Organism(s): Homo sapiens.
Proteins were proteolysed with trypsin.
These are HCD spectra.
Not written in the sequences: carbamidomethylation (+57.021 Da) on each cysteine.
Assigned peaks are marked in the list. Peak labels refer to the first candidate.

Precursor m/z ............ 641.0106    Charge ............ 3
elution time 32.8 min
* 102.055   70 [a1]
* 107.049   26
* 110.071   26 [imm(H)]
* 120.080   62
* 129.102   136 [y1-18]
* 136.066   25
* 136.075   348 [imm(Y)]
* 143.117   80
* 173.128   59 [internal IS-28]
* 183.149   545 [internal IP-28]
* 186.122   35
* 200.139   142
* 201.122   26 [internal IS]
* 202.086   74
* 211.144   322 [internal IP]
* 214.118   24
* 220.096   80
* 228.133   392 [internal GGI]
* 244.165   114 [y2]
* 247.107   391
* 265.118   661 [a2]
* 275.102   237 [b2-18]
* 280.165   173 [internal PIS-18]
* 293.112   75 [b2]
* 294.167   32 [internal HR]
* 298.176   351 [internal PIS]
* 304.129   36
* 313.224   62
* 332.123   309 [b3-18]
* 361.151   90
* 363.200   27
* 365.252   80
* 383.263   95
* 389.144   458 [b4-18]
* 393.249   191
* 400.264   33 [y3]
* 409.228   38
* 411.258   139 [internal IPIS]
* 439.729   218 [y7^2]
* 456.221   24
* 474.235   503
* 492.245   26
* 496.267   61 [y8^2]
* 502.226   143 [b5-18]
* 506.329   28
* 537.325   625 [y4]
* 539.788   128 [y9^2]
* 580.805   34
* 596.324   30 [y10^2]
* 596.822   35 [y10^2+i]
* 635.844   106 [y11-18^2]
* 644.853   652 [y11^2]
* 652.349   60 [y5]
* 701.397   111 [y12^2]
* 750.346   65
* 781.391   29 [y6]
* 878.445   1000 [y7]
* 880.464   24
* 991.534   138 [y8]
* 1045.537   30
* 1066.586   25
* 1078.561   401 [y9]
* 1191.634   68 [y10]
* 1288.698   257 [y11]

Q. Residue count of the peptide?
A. Length: 17 residues.

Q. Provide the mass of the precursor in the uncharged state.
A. 1920.010 Da, calculated as (m/z − 1.00728) × 3.

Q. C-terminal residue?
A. Lysine, K.

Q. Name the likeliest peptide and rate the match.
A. EYGGIIPISLPEDHRPK, probability 0.99

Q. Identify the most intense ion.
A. The ion y7 gives the peak at m/z 878.445; it corresponds to the last 7 residues (PEDHRPK), charge 1+.

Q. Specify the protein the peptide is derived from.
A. Sperm-associated microtubule inner protein 4 (SPMIP4, Q8N865), residues 65 to 81.

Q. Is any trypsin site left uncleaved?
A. It has none.